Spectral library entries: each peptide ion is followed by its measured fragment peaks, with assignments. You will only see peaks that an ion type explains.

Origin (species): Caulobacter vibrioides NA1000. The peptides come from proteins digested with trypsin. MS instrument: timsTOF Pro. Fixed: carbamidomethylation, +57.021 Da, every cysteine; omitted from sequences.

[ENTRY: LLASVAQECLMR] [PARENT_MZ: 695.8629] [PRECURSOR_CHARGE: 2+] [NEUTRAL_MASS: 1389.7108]
m/z	INTENSITY	label
227.175	12	b2+
254.152	4	LAS-H2O internal
272.160	2	LAS internal
298.212	9	b3+
299.171	3	VAQ internal
306.158	6	y2+
367.232	14	b4-H2O+
371.228	4	LASV internal
385.156	2	ECL-H2O internal
385.244	13	b4+
386.206	2	SVAQ internal
403.163	2	ECL internal
419.244	5	y3+
428.216	2	VAQE internal
456.316	3	a5+
466.305	7	b5-H2O+
484.310	2	b5+
489.178	3	AQEC internal
537.339	6	b6-H2O+
555.353	2	b6+
574.272	2	y10-NH3++
579.273	19	y4+
683.414	3	b7+
690.306	3	y5-H2O+
691.299	3	y5-NH3+
708.318	34	y5+
819.345	8	y6-NH3+
836.377	53	y6+
890.388	7	y7-NH3+
907.413	100	y7+
1006.481	47	y8+
1075.500	6	y9-H2O+
1093.514	26	y9+
1146.548	8	y10-H2O+
1147.521	2	y10-NH3+
1164.554	24	y10+
1277.641	3	y11+
END
P(correct): 99%

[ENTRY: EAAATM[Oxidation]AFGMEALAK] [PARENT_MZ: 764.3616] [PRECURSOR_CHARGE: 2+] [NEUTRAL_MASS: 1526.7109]
m/z	INTENSITY	label
218.149	7	y2+
254.114	15	b3-H2O+
272.123	40	b3+
320.125	6	ATM[Oxidation] internal
331.233	9	y3+
343.160	20	b4+
385.242	24	y4-NH3+
402.273	23	y4+
426.199	29	b5-H2O+
444.212	5	b5+
531.317	6	y5+
573.233	16	b6-H2O+
584.281	13	y11-H2O++
591.242	9	b6+
644.265	18	b7-H2O+
655.820	17	y13-NH3++
662.287	5	b7+
662.351	9	y6+
719.376	100	y7+
755.360	6	p-H2O++
791.345	10	b8-H2O+
809.349	5	b8+
866.445	79	y8+
937.483	84	y9+
1020.521	13	y10-CH4SO+
1084.518	80	y10+
1185.564	54	y11+
1186.568	57	y11+ 13C
1238.594	26	y12-H2O+
1256.604	54	y12+
1327.642	18	y13+
END
P(correct): 99%

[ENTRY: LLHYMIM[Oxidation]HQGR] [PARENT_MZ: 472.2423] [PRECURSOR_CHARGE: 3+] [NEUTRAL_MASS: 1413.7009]
m/z	INTENSITY	label
343.168	11	y3-NH3+
360.196	23	y3+
364.240	13	b3+
379.194	15	y6++
450.907	15	p-CH4SO+++
497.260	100	y4+
499.305	4	a4+
517.724	13	y8-NH3++
527.298	34	b4+
580.293	48	y5-CH4SO+
594.775	26	y9++
644.298	7	y5+
888.426	7	y7+
1051.485	8	y8+
END
P(correct): 98%

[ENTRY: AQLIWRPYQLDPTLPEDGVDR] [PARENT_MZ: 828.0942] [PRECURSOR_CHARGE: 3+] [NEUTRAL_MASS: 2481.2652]
m/z	INTENSITY	label
295.181	3	b3-H2O+
313.186	25	b3+
394.179	5	y7++
398.274	4	a4+
426.270	15	b4+
446.233	12	y4+
561.263	8	y5+
570.305	2	b9-NH3++
578.821	13	b9++
607.290	7	y11++
612.349	10	b5+
617.291	10	PYQLD internal
663.834	3	y12++
692.872	17	b11++
741.406	3	b12++
768.451	12	b6+
769.352	4	y7-H2O+
787.358	90	y7+
900.447	14	y8+
1001.490	6	y9+
1098.544	100	y10+
1213.571	16	y11+
1384.737	53	b11+
1564.821	14	b13-H2O+
1695.925	12	b14+
1870.941	10	y16+
2057.013	57	y17+
2266.173	5	y19-NH3+
2283.174	53	y19+
END
P(correct): 99%